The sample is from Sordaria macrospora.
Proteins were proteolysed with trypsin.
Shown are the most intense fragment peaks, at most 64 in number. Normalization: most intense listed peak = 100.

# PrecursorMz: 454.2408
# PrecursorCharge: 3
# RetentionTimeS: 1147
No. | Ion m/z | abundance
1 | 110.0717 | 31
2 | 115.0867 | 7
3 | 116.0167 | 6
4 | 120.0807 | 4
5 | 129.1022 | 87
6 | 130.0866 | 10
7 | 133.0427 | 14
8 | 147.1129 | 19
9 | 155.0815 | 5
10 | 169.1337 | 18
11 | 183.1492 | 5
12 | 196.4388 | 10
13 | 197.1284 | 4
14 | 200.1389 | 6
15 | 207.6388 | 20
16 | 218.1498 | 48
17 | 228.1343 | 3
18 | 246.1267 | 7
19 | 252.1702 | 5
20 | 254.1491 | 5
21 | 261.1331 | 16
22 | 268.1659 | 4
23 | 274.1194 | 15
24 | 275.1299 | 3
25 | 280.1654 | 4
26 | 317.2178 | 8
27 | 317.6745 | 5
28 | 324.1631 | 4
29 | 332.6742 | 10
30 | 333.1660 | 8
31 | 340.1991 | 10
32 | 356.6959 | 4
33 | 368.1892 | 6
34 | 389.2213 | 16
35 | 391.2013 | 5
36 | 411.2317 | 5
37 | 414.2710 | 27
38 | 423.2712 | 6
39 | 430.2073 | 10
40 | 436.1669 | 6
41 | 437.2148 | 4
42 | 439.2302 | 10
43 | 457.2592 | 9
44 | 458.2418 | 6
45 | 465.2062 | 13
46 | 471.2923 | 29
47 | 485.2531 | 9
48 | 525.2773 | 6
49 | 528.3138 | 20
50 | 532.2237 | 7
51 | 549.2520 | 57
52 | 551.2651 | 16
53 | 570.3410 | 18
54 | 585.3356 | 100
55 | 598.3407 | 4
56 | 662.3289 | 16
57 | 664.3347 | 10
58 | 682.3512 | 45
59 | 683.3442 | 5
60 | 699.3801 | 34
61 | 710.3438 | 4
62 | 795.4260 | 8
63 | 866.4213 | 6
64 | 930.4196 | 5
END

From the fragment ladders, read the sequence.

From precursor m/z 454.2408 and charge 3+, the neutral mass comes to 1359.701 Da.

y series | from C-terminus | start H2O + H+ (19.018):
y1 147.1129: +128.0951 = K
y2 218.1498: +71.0369 = A
y3 317.2178: +99.0680 = V
y4 414.2710: +97.0532 = P
y5 471.2923: +57.0213 = G
y6 528.3138: +57.0215 = G
y7 585.3356: +57.0218 = G
y8 699.3801: +114.0445 = N
End of the y ladder to MH+: 661.33 = a gap, not read here

b fragments, read from the N-terminus, starting with one proton (1.007):
b 389.2213: +388.2140 = a gap, not read here
b 549.2520: +160.0307 = C(+57.02)

From b 549.2520, y 699.3801 and the neutral mass: 113.08 = L/I

That gives (388.2140 Da)C[+57.0215]LNGGGPVAK; these steps do not settle the rest. L is written for L/I.

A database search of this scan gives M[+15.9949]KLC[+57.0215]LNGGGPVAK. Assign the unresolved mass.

388.2140 Da is M[+15.9949]KL, whose residues add up to 388.214.
Whole peptide: calculated 1359.700 Da, measured 1359.701.

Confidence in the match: almost certain
Matched peaks: [(147.1129, "y1"), (218.1498, "y2"), (317.2178, "y3"), (414.2710, "y4"), (207.6388, "y4(2+)"), (471.2923, "y5"), (528.3138, "y6"), (585.3356, "y7"), (699.3801, "y8"), (389.2213, "b3"), (549.2520, "b4"), (275.1299, "b4(2+)"), (129.1022, "y1-H2O"), (130.0866, "y1-NH3"), (200.1389, "y2-H2O"), (682.3512, "y8-NH3"), (485.2531, "b4-CH4SO"), (532.2237, "b4-NH3"), (598.3407, "b5-CH4SO"), (930.4196, "b9-NH3"), (155.0815, "int GP"), (169.1337, "int PV-CO"), (197.1284, "int PV"), (228.1343, "int LN"), (246.1267, "int LC[+57.0215]-CO"), (254.1491, "int GPV"), (268.1659, "int PVA"), (274.1194, "int LC[+57.0215]"), (133.0427, "imm C(cam)")]